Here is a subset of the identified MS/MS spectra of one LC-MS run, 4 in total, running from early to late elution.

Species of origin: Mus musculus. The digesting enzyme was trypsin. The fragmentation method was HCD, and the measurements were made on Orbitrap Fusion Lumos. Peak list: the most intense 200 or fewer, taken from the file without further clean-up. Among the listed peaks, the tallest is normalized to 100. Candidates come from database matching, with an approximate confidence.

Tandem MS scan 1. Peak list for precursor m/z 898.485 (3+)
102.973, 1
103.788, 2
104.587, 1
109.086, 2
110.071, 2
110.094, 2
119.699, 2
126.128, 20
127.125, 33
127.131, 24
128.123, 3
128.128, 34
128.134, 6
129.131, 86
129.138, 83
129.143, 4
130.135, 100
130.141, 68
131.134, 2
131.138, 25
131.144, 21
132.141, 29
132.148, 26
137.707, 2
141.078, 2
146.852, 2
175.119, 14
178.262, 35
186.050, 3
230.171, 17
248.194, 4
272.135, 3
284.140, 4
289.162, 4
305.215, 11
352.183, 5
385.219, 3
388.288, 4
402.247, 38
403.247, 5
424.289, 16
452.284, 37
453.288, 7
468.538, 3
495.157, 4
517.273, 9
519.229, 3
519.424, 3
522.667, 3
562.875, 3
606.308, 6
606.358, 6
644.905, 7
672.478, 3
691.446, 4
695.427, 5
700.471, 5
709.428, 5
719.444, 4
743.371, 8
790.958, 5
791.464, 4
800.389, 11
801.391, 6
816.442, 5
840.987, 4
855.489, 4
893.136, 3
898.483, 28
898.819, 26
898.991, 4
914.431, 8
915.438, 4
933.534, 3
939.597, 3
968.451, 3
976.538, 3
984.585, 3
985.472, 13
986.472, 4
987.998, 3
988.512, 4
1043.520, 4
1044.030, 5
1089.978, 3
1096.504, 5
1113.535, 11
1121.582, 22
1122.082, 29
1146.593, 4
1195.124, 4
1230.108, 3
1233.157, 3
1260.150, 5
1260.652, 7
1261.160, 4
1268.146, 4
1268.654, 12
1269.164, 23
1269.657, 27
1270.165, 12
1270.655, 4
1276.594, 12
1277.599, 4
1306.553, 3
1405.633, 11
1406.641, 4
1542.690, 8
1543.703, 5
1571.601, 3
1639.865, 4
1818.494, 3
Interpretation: (+304.21)-FPGIK(+304.21)HEYQANGPEDLNR
How sure: almost certain
Chemical formula: C108[13C]14H187N29[15N]4O35
Explained intensity: 77%
Bonds covered: 15 of 17
Neutral mass: 2692.433 Da
Assignments: tag reporter = 130.135, tag reporter = 129.131, tag reporter = 129.138, tag reporter = 130.141, y(3) = 402.247, b(1) = 452.284, tag reporter = 128.128, tag reporter = 127.125, y(17)^2 isotope = 1122.082, tag reporter = 132.141, prec^3 = 898.483, prec^3 isotope = 898.819, tag reporter = 132.148, tag reporter = 131.138, tag reporter = 127.131, y(17)^2 = 1121.582, tag reporter = 131.144, tag reporter = 126.128, a(1) = 424.289, y(1) = 175.119, y(9) = 985.472, y(11) = 1276.594, y(7) = 800.389, cleaved tag = 305.215, y(10) = 1113.535, y(12) = 1405.633, y(4) = 517.273, y(8) = 914.431, y(13) = 1542.690, y(6) = 743.371, b(6)^2 = 644.905, b(1) isotope = 453.288, tag reporter = 128.134, b(3) = 606.358, y(7) isotope = 801.391, y(3) isotope = 403.247, b(7)^2 = 709.428, y(13) isotope = 1543.703, internal PGIK(+304.21) = 700.471, y(10)-NH3 = 1096.504, b(8)^2 = 790.958, y(8) isotope = 915.438, y(11) isotope = 1277.599, y(12) isotope = 1406.641, b(4) = 719.444, y(9) isotope = 986.472, b(15)^2 = 1146.593, tag reporter = 129.143, a(4) = 691.446, y(2) = 289.162, b(8)^2 isotope = 791.464, y(14)^2 = 987.998, tag reporter = 128.123, y(2)-NH3 = 272.135, y(9)-NH3 = 968.451, y(3)-NH3 = 385.219, tag reporter = 131.134, imm. H = 110.071

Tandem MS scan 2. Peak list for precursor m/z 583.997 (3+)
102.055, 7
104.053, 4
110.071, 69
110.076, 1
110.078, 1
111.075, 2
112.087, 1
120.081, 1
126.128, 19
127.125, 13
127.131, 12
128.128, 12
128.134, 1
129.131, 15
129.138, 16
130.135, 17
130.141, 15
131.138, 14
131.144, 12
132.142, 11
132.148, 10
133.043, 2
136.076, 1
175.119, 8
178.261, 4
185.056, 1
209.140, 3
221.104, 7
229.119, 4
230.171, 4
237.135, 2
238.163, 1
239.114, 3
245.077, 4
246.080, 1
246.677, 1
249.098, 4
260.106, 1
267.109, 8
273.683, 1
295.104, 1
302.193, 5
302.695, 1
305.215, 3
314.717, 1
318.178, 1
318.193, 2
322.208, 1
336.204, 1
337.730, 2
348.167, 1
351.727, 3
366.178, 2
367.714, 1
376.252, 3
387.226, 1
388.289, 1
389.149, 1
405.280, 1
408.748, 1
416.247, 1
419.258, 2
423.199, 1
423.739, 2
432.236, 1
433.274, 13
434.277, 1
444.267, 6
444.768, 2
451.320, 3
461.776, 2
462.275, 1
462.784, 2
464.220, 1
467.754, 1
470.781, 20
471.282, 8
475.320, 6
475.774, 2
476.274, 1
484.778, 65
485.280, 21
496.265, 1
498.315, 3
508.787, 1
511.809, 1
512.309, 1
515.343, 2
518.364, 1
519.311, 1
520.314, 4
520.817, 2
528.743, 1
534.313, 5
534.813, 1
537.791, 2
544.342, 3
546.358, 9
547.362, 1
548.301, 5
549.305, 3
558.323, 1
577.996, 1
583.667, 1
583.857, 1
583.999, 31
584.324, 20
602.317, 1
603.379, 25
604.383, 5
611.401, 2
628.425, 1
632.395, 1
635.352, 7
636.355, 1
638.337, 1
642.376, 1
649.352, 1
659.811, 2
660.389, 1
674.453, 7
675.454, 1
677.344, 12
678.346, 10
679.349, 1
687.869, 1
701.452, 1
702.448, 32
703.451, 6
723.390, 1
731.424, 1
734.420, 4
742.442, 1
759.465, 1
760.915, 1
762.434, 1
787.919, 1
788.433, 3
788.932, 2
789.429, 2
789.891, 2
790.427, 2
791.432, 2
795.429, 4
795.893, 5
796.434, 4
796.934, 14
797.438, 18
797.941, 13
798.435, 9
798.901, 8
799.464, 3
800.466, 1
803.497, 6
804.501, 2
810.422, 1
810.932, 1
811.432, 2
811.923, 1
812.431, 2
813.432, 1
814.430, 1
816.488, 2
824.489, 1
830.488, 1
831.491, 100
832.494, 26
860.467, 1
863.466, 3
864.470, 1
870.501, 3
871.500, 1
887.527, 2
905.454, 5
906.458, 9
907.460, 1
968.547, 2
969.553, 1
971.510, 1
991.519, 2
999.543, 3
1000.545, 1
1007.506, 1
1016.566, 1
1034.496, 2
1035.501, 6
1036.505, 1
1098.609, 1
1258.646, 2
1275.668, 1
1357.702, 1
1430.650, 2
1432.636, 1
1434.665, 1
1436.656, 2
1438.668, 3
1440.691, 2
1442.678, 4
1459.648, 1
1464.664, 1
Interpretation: (+304.21)-AVC(+57.02)VEAGMIALRR
How sure: highly likely
Chemical formula: C68[13C]7H133N21[15N]2O20S2
Explained intensity: 29%
Bonds covered: 10 of 12
Neutral mass: 1748.969 Da
Assignments: prec^3 = 583.999, tag reporter = 126.128, tag reporter = 130.135, tag reporter = 129.138, tag reporter = 129.131, tag reporter = 130.141, tag reporter = 131.138, tag reporter = 127.125, tag reporter = 127.131, tag reporter = 131.144, tag reporter = 128.128, tag reporter = 132.142, tag reporter = 132.148, y(1) = 175.119, b(3) = 635.352, imm. E = 102.055, y(8)^2 = 444.267, b(2) = 475.320, b(4) = 734.420, imm. M = 104.053, b(12)^2 = 788.433, cleaved tag = 305.215, b(1) = 376.252, y(7)-NH3 = 799.464, b(5) = 863.466, y(9)-NH3 = 999.543, y(8)-NH3 = 870.501, y(4)-NH3 = 498.315, imm. C(cam) = 133.043, b(12)^2 isotope = 788.932, y(8) = 887.527, y(7) = 816.488, y(5)-NH3 = 611.401, b(7) = 991.519, y(8)^2 isotope = 444.768, y(11)-NH3 = 1258.646, b(12)^2 2nd isotope = 789.429, y(4) = 515.343, y(12)^2 = 687.869, b(3) isotope = 636.355, y(11) = 1275.668, y(7)^2 = 408.748, y(9) = 1016.566, tag reporter = 128.134, imm. R-NH3 = 112.087, y(9)-NH3 isotope = 1000.545, y(11)^2 = 638.337, y(8)-NH3 isotope = 871.500, y(10)-NH3 = 1098.609, y(10)^2 = 558.323, y(5)^2 = 314.717, y(12)-NH3 = 1357.702, y(6)-NH3 = 742.442, y(5) = 628.425, y(6) = 759.465, y(7)-NH3 isotope = 800.466, b(5) isotope = 864.470, y(9)^2 = 508.787, prec-H2O^3 = 577.996

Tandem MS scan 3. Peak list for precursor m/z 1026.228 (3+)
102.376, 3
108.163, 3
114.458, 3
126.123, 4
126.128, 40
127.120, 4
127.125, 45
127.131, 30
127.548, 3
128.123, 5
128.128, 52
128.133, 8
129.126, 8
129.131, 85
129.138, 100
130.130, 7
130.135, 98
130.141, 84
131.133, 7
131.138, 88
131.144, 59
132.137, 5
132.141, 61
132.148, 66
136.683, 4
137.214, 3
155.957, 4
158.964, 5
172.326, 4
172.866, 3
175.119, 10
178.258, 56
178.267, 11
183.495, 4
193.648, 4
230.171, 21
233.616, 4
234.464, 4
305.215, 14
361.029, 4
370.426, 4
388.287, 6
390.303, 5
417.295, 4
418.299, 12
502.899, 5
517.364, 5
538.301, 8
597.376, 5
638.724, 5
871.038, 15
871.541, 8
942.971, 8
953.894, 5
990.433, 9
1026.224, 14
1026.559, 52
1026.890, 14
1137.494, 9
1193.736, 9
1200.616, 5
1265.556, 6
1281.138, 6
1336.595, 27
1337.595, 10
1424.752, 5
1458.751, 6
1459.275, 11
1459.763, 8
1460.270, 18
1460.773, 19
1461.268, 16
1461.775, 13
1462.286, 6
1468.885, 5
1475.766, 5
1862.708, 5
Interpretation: (+304.21)-LVK(+304.21)EDK(+304.21)DAQFYC(+57.02)ELSYR
How sure: almost certain
Chemical formula: C120[13C]21H221N27[15N]6O40S
Explained intensity: 73%
Bonds covered: 9 of 16
Neutral mass: 3075.662 Da
Assignments: tag reporter = 129.138, tag reporter = 130.135, tag reporter = 131.138, tag reporter = 129.131, tag reporter = 130.141, tag reporter = 132.148, tag reporter = 132.141, tag reporter = 131.144, tag reporter = 128.128, tag reporter = 127.125, tag reporter = 126.128, tag reporter = 127.131, y(10) = 1336.595, b(7)^2 = 871.038, cleaved tag = 305.215, prec^3 = 1026.224, b(1) = 418.299, y(1) = 175.119, y(10) isotope = 1337.595, y(8) = 1137.494, y(7) = 990.433, b(5) = 1193.736, b(7)^2 isotope = 871.541, y(4) = 538.301, tag reporter = 129.126, tag reporter = 128.133, tag reporter = 131.133, tag reporter = 130.130, y(9) = 1265.556, a(1) = 390.303, b(5)^2 = 597.376, tag reporter = 132.137, b(2) = 517.364, tag reporter = 128.123, tag reporter = 127.120, tag reporter = 126.123

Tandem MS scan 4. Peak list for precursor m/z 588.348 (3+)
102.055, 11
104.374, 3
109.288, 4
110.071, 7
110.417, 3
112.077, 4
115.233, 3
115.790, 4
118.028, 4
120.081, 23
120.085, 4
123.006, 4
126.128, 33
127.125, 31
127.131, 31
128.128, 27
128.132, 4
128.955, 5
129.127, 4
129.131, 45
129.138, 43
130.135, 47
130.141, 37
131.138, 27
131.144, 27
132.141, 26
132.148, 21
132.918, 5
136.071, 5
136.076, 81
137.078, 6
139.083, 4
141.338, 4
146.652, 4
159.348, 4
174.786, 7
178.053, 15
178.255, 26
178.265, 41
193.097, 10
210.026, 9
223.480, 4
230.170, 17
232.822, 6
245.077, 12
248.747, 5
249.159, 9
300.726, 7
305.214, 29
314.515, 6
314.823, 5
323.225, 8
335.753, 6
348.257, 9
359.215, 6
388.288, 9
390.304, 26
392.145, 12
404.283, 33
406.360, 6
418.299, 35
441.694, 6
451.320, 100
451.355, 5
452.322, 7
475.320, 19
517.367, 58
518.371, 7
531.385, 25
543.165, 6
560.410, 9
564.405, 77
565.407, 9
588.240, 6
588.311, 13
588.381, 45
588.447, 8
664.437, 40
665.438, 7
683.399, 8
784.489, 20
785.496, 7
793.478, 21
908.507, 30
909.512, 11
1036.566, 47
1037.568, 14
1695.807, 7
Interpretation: (+304.21)-VLFEDAGYLK(+304.21)
How sure: almost certain
Chemical formula: C71[13C]14H133N13[15N]4O22
Explained intensity: 68%
Bonds covered: 9 of 9
Neutral mass: 1762.022 Da
Assignments: y(1) = 451.320, imm. Y = 136.076, y(2) = 564.405, b(2) = 517.367, tag reporter = 130.135, b(7) = 1036.566, tag reporter = 129.131, tag reporter = 129.138, b(3) = 664.437, tag reporter = 130.141, tag reporter = 126.128, b(1) = 404.283, tag reporter = 127.131, tag reporter = 127.125, b(5) = 908.507, cleaved tag = 305.214, tag reporter = 128.128, tag reporter = 131.138, tag reporter = 131.144, tag reporter = 132.141, imm. F = 120.081, tag reporter = 132.148, b(4) = 793.478, y(4) = 784.489, b(7) isotope = 1037.568, internal FED = 392.145, internal ED = 245.077, b(5) isotope = 909.512, imm. E = 102.055, y(2) isotope = 565.407, y(4) isotope = 785.496, y(1) isotope = 452.322, b(3) isotope = 665.438, b(2) isotope = 518.371, imm. Y isotope = 137.078, tag reporter = 128.132, tag reporter = 129.127